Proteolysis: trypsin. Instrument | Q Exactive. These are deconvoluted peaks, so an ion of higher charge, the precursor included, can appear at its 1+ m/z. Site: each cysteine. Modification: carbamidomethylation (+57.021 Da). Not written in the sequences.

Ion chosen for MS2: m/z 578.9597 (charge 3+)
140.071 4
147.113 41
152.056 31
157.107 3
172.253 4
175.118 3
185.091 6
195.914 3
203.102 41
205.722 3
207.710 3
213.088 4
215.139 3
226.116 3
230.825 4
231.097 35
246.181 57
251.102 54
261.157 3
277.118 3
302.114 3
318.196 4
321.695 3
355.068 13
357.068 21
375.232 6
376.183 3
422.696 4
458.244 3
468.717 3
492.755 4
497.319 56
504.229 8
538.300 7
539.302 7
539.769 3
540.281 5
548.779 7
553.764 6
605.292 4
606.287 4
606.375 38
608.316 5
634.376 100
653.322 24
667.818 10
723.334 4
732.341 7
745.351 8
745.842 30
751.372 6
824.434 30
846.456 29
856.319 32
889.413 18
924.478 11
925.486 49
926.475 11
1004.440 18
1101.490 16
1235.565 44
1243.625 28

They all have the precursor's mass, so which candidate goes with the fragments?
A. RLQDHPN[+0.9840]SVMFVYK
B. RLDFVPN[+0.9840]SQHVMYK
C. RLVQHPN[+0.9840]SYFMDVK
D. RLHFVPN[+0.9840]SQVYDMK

C
Count the b and y ions that match: 1 for A, 3 for B, 11 for C and 1 for D.

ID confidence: 99%
Ion assignments: y1 at 147.113, y2 at 246.181, b8-18^2 at 458.244, b4 at 497.319, b9-18^2 at 539.769, b9^2 at 548.779, b5 at 634.376, b12^2 at 745.351, b7 at 846.456, y7 at 889.413, y8 at 1004.440, y9 at 1101.490, b10 at 1243.625